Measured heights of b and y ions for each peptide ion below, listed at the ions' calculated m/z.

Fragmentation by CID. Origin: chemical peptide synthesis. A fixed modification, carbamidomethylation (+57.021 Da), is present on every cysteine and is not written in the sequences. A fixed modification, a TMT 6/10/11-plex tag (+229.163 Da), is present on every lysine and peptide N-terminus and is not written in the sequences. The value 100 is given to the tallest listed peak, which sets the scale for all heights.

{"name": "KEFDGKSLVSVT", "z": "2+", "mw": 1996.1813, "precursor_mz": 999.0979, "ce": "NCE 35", "peaks": [[587.428, 9, "b1"], [696.926, 11, "b6²⁺"], [705.888, 1, "y11²⁺"], [716.471, 8, "b2"], [740.442, 13, "b7²⁺"], [796.984, 47, "b8²⁺"], [846.519, 69, "b9²⁺"], [863.539, 4, "b3"], [890.035, 67, "b10²⁺"], [939.569, 50, "b11²⁺"], [962.608, 2, "y7"], [978.566, 100, "b4"], [1019.630, 65, "y8"], [1035.588, 1, "b5"], [1134.657, 3, "y9"], [1281.725, 5, "y10"], [1392.845, 2, "b6"], [1410.768, 4, "y11"]]}

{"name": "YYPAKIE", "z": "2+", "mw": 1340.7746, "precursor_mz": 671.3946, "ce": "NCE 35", "peaks": [[393.234, 44, "b1"], [475.281, 2, "y6²⁺"], [541.326, 56, "b5²⁺"], [556.297, 56, "b2"], [597.868, 60, "b6²⁺"], [618.402, 8, "y3"], [653.350, 5, "b3"], [689.440, 9, "y4"], [724.387, 4, "b4"], [786.492, 100, "y5"], [949.556, 52, "y6"]]}

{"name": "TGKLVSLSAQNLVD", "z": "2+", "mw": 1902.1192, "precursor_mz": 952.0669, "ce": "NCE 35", "peaks": [[588.299, 1, "y5"], [622.903, 8, "b8²⁺"], [658.421, 8, "b9²⁺"], [659.336, 3, "y6"], [722.450, 26, "b10²⁺"], [745.497, 8, "b3"], [746.368, 7, "y7"], [758.451, 3, "y12²⁺"], [779.472, 91, "b11²⁺"], [786.962, 6, "y13²⁺"], [836.014, 83, "b12²⁺"], [858.581, 12, "b4"], [859.452, 9, "y8"], [885.548, 100, "b13²⁺"], [957.650, 7, "b5"], [1044.682, 5, "b6"], [1045.552, 3, "y10"], [1157.766, 10, "b7"], [1158.636, 5, "y11"], [1244.798, 5, "b8"], [1315.835, 6, "b9"], [1443.894, 3, "b10"]]}

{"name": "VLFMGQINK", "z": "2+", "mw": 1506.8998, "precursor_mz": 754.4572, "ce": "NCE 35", "peaks": [[329.239, 63, "b1"], [376.276, 26, "y1"], [442.323, 69, "b2"], [490.319, 52, "y2"], [589.391, 84, "b3"], [590.341, 20, "y8²⁺"], [603.403, 41, "y3"], [720.432, 58, "b4"], [731.461, 27, "y4"], [777.453, 19, "b5"], [788.483, 100, "y5"], [905.512, 46, "b6"], [919.523, 82, "y6"], [1018.596, 34, "b7"], [1066.592, 89, "y7"], [1132.639, 18, "b8"], [1179.676, 94, "y8"]]}

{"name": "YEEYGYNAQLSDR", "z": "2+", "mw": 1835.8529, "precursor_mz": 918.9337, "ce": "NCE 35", "peaks": [[290.146, 1, "y2"], [345.182, 7, "y6²⁺"], [377.178, 23, "y3"], [393.234, 36, "b1"], [402.204, 5, "y7²⁺"], [490.262, 10, "y4"], [522.276, 68, "b2"], [618.321, 17, "y5"], [651.319, 95, "b3"], [658.299, 16, "y11²⁺"], [689.358, 20, "y6"], [722.821, 5, "y12²⁺"], [803.401, 55, "y7"], [814.382, 75, "b4"], [871.404, 82, "b5"], [966.464, 24, "y8"], [1023.485, 75, "y9"], [1034.467, 39, "b6"], [1148.510, 39, "b7"], [1186.549, 100, "y10"], [1219.547, 34, "b8"], [1315.591, 51, "y11"], [1347.605, 53, "b9"], [1444.634, 40, "y12"], [1460.690, 29, "b10"], [1547.722, 8, "b11"], [1662.749, 83, "b12"]]}

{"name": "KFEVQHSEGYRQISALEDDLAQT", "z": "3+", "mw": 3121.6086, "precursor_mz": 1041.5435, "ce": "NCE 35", "peaks": [[432.245, 6, "y4"], [545.837, 9, "b5²⁺"], [587.428, 3, "b1"], [614.366, 16, "b6²⁺"], [657.882, 9, "b7²⁺"], [722.403, 19, "b8²⁺"], [730.373, 3, "y13²⁺"], [734.497, 6, "b2"], [750.914, 3, "b9²⁺"], [811.905, 6, "y14²⁺"], [832.446, 12, "b10²⁺"], [863.539, 9, "b3"], [904.426, 6, "y8"], [910.496, 16, "b11²⁺"], [948.453, 3, "y17²⁺"], [962.608, 6, "b4"], [974.526, 16, "b12²⁺"], [975.463, 16, "y9"], [1016.982, 28, "y18²⁺"], [1031.068, 12, "b13²⁺"], [1074.584, 16, "b14²⁺"], [1090.666, 9, "b5"], [1110.102, 47, "b15²⁺"], [1166.644, 28, "b16²⁺"], [1227.725, 6, "b6"], [1231.166, 25, "b17²⁺"], [1288.679, 50, "b18²⁺"], [1346.193, 66, "b19²⁺"], [1402.735, 19, "b20²⁺"], [1438.253, 100, "b21²⁺"], [1679.823, 3, "y15"]]}